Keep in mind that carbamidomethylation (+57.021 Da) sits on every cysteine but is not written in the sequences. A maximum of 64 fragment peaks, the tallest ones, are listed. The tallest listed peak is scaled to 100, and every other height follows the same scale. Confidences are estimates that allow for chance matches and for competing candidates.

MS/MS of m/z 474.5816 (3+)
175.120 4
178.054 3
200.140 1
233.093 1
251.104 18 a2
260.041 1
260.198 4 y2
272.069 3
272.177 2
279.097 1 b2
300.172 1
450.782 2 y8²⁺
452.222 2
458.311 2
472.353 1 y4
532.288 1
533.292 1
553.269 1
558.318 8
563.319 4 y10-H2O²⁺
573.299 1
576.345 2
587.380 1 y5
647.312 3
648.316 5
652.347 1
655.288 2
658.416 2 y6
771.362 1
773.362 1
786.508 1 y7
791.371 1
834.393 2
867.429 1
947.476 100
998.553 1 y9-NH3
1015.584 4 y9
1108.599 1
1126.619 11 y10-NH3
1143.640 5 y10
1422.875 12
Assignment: DYQDNKADVILK
Conf.: firm, 99%
Elemental formula: C62H100N16O22; Calculated monoisotopic mass: 1420.7198 Da; Precursor mass error: +2.2 ppm; Share of listed intensity explained: 25%; Bonds covered: 8 of 11; Stretches of unproven order: D1-Y2, V9-I10, L11-K12

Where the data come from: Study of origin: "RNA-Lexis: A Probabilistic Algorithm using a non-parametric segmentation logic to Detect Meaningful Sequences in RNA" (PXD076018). The biological material was derived from Homo sapiens. Digestion was done with trypsin. Instrument used: Orbitrap Exploris 480. Fragment m/z values are singly charged equivalents where a charge could be assigned, and as recorded otherwise.